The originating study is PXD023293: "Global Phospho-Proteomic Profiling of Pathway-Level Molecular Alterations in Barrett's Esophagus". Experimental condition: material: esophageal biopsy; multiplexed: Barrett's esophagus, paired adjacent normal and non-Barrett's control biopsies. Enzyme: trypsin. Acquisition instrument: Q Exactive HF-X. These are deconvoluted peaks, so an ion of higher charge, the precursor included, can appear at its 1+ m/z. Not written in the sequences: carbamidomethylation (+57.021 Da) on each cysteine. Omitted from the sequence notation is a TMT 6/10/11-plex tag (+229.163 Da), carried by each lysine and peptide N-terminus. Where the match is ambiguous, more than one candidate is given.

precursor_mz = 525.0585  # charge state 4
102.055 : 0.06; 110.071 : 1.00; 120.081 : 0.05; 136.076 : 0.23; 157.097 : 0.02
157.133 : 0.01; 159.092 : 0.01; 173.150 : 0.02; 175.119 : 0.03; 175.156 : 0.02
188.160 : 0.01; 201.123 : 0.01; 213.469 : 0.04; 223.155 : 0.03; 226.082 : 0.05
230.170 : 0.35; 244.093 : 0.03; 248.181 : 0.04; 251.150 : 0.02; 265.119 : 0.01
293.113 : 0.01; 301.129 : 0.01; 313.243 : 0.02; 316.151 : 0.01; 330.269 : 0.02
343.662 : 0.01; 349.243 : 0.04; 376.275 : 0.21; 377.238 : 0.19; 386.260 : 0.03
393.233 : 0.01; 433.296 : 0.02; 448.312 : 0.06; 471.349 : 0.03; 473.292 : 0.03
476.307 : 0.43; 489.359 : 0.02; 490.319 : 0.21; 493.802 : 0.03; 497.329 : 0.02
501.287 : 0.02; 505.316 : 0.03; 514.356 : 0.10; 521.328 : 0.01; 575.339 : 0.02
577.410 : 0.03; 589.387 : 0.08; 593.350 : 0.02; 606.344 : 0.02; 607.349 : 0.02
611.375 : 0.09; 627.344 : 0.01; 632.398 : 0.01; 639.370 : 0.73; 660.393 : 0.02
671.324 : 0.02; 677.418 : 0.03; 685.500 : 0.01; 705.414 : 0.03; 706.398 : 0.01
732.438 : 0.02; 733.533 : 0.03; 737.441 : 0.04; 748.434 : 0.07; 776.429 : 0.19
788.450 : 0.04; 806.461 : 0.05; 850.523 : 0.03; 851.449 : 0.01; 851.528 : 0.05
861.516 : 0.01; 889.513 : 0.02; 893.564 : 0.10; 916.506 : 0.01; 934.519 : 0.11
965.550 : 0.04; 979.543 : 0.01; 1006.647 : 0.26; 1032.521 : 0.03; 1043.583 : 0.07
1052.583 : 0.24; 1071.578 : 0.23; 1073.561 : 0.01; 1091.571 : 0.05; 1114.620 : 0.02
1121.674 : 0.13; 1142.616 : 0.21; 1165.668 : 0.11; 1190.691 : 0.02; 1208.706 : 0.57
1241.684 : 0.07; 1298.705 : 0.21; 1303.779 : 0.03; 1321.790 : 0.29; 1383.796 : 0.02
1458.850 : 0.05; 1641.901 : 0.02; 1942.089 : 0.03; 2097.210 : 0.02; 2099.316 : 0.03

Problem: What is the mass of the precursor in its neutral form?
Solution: 2096.205 Da, i.e. (m/z − 1.00728) × 4.

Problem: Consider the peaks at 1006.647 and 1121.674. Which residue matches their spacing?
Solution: The two peaks differ by 115.027; this matches aspartate (D), residue mass 115.027.

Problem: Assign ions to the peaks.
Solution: 110.071 -> Imm-H, 120.081 -> Imm-F, 136.076 -> Imm-Y, 201.123 -> LS internal, 223.155 -> HL-28 internal, 230.170 -> tag ion, 251.150 -> HL internal, 301.129 -> YH internal, 316.151 -> LSD internal, 349.243 -> a1, 376.275 -> y1, 377.238 -> b1, 448.312 -> a2, 476.307 -> b2, 611.375 -> a3, 639.370 -> b3, 733.533 -> y2, 748.434 -> a4, 776.429 -> b4, 861.516 -> a5, 889.513 -> b5, 893.564 -> y3, 1006.647 -> y4, 1073.561 -> b7-18, 1091.571 -> b7, 1121.674 -> y5, 1190.691 -> y6-18, 1208.706 -> y6, 1303.779 -> y7-18, 1321.790 -> y7, 1458.850 -> y8, 2097.210 -> parent

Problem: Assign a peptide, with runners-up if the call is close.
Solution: FVYHLSDLCKK - 99%

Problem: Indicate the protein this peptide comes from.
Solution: Immunoglobulin J chain (JCHAIN, P01591), residues 83 to 93.

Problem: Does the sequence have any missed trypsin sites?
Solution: Total missed: 1 (after K10).

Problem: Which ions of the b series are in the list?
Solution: b1, b2, b3, b4, b5 and b7.

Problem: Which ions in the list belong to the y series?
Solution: y1, y2, y3, y4, y5, y6, y7 and y8.